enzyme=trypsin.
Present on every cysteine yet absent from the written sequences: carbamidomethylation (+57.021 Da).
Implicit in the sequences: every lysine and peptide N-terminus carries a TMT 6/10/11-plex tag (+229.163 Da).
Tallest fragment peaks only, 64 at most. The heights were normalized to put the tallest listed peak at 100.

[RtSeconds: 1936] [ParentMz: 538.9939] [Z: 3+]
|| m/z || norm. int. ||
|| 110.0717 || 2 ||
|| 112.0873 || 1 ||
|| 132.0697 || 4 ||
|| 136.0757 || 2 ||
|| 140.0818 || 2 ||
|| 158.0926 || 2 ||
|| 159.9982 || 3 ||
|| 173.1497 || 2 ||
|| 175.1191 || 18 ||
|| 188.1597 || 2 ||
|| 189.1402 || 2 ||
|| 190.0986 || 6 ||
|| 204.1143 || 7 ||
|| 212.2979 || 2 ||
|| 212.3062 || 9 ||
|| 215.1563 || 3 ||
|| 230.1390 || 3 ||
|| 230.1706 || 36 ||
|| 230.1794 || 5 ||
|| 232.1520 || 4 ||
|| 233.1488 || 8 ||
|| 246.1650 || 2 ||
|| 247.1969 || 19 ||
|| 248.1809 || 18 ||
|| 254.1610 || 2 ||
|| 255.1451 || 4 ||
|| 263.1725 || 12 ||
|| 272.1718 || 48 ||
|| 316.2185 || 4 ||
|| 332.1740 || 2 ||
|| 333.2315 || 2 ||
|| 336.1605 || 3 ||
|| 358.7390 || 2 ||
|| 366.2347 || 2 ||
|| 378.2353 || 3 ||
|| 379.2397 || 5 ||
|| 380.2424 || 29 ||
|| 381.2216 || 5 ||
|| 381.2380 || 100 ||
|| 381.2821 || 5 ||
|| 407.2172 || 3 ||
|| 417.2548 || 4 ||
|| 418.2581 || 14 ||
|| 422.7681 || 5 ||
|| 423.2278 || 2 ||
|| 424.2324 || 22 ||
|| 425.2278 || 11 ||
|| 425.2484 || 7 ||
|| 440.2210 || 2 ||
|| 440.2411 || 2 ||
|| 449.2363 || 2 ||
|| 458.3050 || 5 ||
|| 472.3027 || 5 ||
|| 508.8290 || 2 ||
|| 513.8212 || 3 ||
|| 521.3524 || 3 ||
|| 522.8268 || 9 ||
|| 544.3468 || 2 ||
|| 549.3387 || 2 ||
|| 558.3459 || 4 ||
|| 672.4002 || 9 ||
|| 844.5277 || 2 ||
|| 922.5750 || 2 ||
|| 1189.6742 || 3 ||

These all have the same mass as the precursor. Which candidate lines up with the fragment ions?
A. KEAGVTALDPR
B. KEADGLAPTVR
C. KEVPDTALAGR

A, which is KEAGVTALDPR. The b and y ions that match come to 9 for A, 2 for B and 2 for C.

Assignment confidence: near certain, 99%
Marked peaks:
175.12,y1
272.17,y2
358.74,b2^2+
844.53,b4
422.77,b4^2+
472.30,b5^2+
522.83,b6^2+
558.35,b7^2+
672.40,b9^2+
158.09,y1-NH3
254.16,y2-H2O
255.15,y2-NH3
513.82,b6-H2O^2+
549.34,b7-H2O^2+
112.09,R-NH3 immonium
230.17,whole tag